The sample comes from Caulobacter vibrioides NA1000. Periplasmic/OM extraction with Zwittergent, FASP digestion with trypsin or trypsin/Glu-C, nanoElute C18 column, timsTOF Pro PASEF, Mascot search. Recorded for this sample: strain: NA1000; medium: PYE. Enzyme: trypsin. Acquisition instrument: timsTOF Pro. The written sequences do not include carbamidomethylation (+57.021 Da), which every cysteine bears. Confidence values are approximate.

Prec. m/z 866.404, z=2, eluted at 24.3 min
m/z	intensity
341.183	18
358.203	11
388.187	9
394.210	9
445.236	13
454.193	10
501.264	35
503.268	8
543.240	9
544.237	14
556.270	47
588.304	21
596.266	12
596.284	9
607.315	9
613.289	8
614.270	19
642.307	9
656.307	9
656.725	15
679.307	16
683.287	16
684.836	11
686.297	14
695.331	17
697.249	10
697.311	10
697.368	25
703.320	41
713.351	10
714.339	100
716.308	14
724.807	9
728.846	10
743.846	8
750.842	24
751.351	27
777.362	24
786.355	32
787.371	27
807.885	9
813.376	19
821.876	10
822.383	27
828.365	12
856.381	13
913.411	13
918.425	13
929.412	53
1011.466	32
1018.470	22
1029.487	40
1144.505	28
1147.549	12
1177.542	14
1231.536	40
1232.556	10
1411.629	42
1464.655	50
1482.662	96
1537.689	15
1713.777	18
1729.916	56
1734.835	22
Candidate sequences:
- VDVNQGTTDVDSPTAAAA (90%)
Molecular formula: C70H114N20O31 | Explained intensity: 42% | Specificity: one end was not made by the enzyme | Order not fixed by the main ion series: V1-Q5, T8-V10, P13-A18
Peaks accounted for: 714.339 is b(7)+ | 1482.662 is b(15)-H2O+ | 556.270 is b(5)+ | 1411.629 is b(14)-H2O+ | 703.320 is y(8)+ | 1029.487 is b(10)+ | 1231.536 is b(12)+ | 501.264 is y(6)+ | 1011.466 is b(10)-H2O+ | 1144.505 is b(11)+ | 1018.470 is y(11)+ | 588.304 is y(7)+ | 341.183 is internal PTAA | 596.266 is b(6)-NH3+ | 697.311 is b(7)-NH3+ | 613.289 is b(6)+